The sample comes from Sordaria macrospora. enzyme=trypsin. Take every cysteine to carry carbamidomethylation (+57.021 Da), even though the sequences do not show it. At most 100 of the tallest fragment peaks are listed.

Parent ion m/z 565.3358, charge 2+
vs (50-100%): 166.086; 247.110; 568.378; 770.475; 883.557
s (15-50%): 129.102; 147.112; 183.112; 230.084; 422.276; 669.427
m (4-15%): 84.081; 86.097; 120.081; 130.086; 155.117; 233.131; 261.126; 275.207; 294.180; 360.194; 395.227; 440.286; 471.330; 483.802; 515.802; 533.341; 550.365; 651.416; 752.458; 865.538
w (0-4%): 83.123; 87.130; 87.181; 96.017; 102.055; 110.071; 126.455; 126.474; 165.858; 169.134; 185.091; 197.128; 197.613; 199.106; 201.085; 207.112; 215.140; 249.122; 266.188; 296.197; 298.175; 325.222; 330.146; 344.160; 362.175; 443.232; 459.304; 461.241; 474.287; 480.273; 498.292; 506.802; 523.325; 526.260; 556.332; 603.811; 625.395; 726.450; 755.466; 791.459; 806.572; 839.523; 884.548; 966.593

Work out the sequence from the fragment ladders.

At charge 2+, a precursor m/z of 565.3358 gives a neutral mass of 1128.657 Da.

Stepping through the y ions from the C-terminus, beginning from water plus a proton (19.018):
y1 147.112: +128.094 = K
y2 275.207: +128.095 = K
y4 471.330: +196.123 = possibly P + V (order not shown)
y5 568.378: +97.048 = P
y6 669.427: +101.049 = T
y7 770.475: +101.048 = T
y8 883.557: +113.082 = L/I
The gap from the last y ion to the whole peptide (MH+) is 246.11, which corresponds to possibly M(+15.99) + V (order not shown)

With a proton (1.007) as the starting point, the b ladder from the N-terminus reads:
b2 247.110: +246.103 = possibly M(+15.99) + V (order not shown)
b3 360.194: +113.084 = L/I
b4 461.241: +101.047 = T

These steps get as far as (246.103 Da)LTTP(196.123 Da)KK, leaving the gaps open. L stands for leucine or isoleucine, which have the same mass.

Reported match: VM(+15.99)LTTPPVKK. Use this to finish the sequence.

246.103 Da is VM(+15.99), whose residues add up to 246.104.
196.123 Da is PV, whose residues add up to 196.121.
Its calculated mass is 1128.658 Da, and the precursor gives 1128.657.

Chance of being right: 99%
Assigned peaks:
immonium K-NH3: 84.081
immonium L/I: 86.097
y1-H2O: 129.102
y1-NH3: 130.086
y1: 147.112
PV-CO internal: 169.134
b2-CH4SO: 183.112
PV internal: 197.128
TP internal: 199.106
LT internal: 215.140
M(+15.99)L-CO internal: 233.131
b2: 247.110
M(+15.99)L internal: 261.126
y2: 275.207
PPV internal: 294.180
b3-CH4SO: 296.197
PVK internal: 325.222
M(+15.99)LT-H2O internal: 344.160
b3: 360.194
M(+15.99)LT internal: 362.175
TPPV internal: 395.227
PPVK internal: 422.276
b4-H2O: 443.232
b4: 461.241
y4: 471.330
y9-CH4SO(2+): 483.802
b5-CH4SO: 498.292
y9(2+): 515.802
precursor-H2O(2+): 556.332
y5: 568.378
y6-H2O: 651.416
y6: 669.427
y7-H2O: 752.458
y7: 770.475
b8-CH4SO: 791.459
y8: 883.557
y9-CH4SO: 966.593